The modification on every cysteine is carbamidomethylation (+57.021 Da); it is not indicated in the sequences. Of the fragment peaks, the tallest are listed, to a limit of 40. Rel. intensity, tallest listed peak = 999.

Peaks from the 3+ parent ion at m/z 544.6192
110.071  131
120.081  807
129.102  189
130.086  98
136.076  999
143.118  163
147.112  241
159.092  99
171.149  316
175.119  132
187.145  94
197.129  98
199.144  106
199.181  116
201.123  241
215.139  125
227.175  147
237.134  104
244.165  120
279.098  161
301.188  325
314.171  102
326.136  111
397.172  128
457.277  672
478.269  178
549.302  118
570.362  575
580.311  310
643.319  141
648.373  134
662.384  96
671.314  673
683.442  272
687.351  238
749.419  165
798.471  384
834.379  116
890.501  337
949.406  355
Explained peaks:
147.11 y1
244.17 y2
301.19 y3
457.28 y5
570.36 y6
683.44 y7
798.47 y8
237.13 b2
671.31 b6
834.38 b7
949.41 b8
129.10 y1-H2O
130.09 y1-NH3
643.32 a6
199.18 internal LL-CO
227.18 internal LL
279.10 internal YD
110.07 Imm-H
120.08 Imm-F
136.08 Imm-Y
Interpretation: VHETGFYDLLGVGPK
Match probability: 99%
Competing matches: n/a
Modifications: none
Elemental formula: C76H114N18O22
Matched intensity: 67%
Cleavages seen: 9 of 14
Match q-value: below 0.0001
Observed mass: 1630.836 Da
Residues whose order the peaks leave open: V1-H2, E3-F6, G11-V12

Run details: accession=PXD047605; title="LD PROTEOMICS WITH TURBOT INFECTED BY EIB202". Taxonomy: Scophthalmus maximus. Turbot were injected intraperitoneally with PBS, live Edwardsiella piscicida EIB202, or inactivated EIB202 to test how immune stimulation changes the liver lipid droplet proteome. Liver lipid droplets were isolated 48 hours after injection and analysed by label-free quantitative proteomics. Experimental condition: material: liver lipid droplets; time: 48 hours post-injection; treatment: PBS injection (control). enzyme=trypsin. Which instrument and fragmentation? Q Exactive HF and HCD.